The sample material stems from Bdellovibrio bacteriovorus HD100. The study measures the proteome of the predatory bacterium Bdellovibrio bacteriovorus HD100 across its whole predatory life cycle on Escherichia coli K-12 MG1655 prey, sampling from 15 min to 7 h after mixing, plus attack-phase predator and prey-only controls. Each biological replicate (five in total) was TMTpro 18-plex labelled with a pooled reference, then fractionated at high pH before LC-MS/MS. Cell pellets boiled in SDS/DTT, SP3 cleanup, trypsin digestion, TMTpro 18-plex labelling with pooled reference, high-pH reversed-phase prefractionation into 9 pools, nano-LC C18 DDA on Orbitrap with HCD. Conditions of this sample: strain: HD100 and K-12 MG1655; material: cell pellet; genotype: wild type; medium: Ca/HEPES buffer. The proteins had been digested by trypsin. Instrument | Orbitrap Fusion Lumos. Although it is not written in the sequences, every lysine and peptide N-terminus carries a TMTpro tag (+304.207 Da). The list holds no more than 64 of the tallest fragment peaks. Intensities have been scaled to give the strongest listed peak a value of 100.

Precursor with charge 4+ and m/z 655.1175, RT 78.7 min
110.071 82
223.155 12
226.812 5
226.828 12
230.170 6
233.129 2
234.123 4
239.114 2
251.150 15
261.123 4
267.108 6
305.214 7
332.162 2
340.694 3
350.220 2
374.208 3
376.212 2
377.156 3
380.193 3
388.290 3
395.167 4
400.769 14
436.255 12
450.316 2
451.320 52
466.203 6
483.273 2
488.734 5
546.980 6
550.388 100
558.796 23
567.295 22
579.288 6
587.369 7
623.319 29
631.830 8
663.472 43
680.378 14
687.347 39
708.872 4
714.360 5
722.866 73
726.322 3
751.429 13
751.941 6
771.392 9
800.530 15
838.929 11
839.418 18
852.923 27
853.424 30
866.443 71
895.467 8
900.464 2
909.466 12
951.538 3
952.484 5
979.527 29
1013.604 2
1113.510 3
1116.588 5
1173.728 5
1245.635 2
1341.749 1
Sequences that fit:
1. MMIADIHEQAPYLHIVK, probability 99%
Monoisotopic mass: 2616.4417 Da
Mass error: -0.3 ppm
Intensity explained: 85%
Bond coverage: 15 of 16
Source protein: Ppx protein (ppx, Q6MP50)
Residues: 32-48
Residues whose order the peaks leave open: A4-D5
Ion assignments: 451.320 = y1, 550.388 = y2, 663.472 = y3, 800.530 = y4, 400.769 = y4^2, 1173.728 = y7, 587.369 = y7^2, 546.980 = y11^3, 436.255 = b1, 567.295 = b2, 680.378 = b3, 866.443 = b5, 979.527 = b6, 1116.588 = b7, 558.796 = b7^2, 1245.635 = b8, 623.319 = b8^2, 687.347 = b9^2, 722.866 = b10^2, 771.392 = b11^2, 852.923 = b12^2, 909.466 = b13^2, 900.464 = b13-H2O^2, 951.538 = a6, 223.155 = internal IH-CO, 233.129 = internal PY-CO, 239.114 = internal HE-CO, 251.150 = internal IH, 261.123 = internal PY, 267.108 = internal HE, 332.162 = internal APY, 350.220 = internal HIV, 374.208 = internal PYL, 377.156 = internal HEQ-H2O, 380.193 = internal IHE, 395.167 = internal HEQ, 466.203 = internal HEQA, 110.071 = imm(H), 305.214 = intact tag, 853.424 = b12^2+i